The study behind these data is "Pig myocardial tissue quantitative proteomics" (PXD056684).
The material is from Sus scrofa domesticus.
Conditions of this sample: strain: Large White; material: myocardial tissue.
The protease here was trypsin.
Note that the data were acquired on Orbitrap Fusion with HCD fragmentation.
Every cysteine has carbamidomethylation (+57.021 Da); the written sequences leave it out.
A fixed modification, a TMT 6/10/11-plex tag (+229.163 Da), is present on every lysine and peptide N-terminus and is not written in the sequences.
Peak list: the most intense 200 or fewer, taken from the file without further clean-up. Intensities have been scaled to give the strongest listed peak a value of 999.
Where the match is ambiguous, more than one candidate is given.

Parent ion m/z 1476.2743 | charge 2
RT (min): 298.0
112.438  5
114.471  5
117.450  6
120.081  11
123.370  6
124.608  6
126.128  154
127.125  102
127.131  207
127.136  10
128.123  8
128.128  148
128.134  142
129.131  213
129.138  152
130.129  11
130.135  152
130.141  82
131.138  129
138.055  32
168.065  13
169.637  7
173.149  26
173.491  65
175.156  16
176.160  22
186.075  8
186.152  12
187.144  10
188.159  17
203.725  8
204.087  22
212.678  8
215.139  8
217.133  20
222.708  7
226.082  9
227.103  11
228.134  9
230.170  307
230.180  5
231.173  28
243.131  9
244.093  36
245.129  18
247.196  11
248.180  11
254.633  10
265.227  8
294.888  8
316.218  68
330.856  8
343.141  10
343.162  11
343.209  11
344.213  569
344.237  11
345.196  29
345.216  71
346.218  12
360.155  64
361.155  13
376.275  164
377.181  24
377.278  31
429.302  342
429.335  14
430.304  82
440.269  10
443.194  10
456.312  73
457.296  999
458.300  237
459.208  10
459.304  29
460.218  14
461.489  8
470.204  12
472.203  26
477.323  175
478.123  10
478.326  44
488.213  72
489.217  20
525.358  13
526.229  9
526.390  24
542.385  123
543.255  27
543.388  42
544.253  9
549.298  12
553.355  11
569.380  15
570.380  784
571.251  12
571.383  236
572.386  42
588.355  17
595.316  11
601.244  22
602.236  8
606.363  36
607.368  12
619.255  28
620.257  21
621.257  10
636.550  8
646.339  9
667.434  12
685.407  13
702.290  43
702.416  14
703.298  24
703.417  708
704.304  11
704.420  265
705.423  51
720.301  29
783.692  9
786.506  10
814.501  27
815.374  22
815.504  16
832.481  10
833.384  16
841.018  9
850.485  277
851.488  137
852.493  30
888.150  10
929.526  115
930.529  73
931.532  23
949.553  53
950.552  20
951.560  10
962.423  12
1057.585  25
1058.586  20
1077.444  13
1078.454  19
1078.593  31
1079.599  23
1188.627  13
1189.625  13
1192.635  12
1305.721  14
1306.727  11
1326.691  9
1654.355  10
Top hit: NIIPFDQMTIEDLNEVFPETK [0.99]
PTMs: only the fixed ones
Theoretical neutral mass: 2950.5404 Da
Precursor error: -2.1 ppm
Intensity explained: 90%
Bond coverage: 17 of 20
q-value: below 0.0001
Residues whose order the peaks leave open: T9-D12
Peaks accounted for:
ion	m/z
b2+	457.296
b3+	570.380
y4+	703.417
b1+	344.213
a2+	429.302
intact tag	230.170
y5+	850.485
y4+ isotope	704.420
b2+ isotope	458.300
b3+ isotope	571.383
reporter	129.131
reporter	127.131
y2+	477.323
y1+	376.275
reporter	126.128
reporter	130.135
reporter	129.138
reporter	128.128
reporter	128.134
y5+ isotope	851.488
reporter	131.138
a3+	542.385
b6+	929.526
reporter	127.125
a2+ isotope	430.304
reporter	130.141
b6+ isotope	930.529
int. PFDQ	488.213
b1+ isotope	345.216
a1+	316.218
int. PFD	360.155
y6+	949.553
y4+ 2nd isotope	705.423
y2+ isotope	478.326
a3+ isotope	543.388
b3+ 2nd isotope	572.386
y3+	606.363
int. DQ	244.093
y1+ isotope	377.278
y7+	1078.593
y5+ 2nd isotope	852.493
int. PFDQMT	720.301
b2+ 2nd isotope	459.304
intact tag isotope	231.173
int. PFDQM	619.255
b5+	814.501
int. EDLN	472.203
b7+	1057.585
y7+ isotope	1079.599
b6+ 2nd isotope	931.532
int. PFDQM isotope	620.257
int. PF-CO	217.133
int. PFDQ isotope	489.217
b7+ isotope	1058.586
y6+ isotope	950.552
int. PF	245.129
y3-H2O+	588.355
b5+ isotope	815.504
y9+	1305.721
int. QMT	361.155
b8+	1188.627
b8+ isotope	1189.625
y4-H2O+	685.407
b4+	667.434
b1+ 2nd isotope	346.218
y8+	1192.635
y3+ isotope	607.368
int. DLN	343.162
immonium F	120.081
reporter	130.129
y9+ isotope	1306.727
b3-NH3+	553.355
int. PE	227.103
y6+ 2nd isotope	951.560
int. PFDQM 2nd isotope	621.257
reporter	127.136
b2-NH3+	440.269
a5+	786.506
int. QMT-H2O	343.141
int. TIED	459.208
y5-H2O+	832.481
int. TI-CO	187.144
int. IE	243.131
int. LN	228.134
reporter	128.123
int. TI	215.139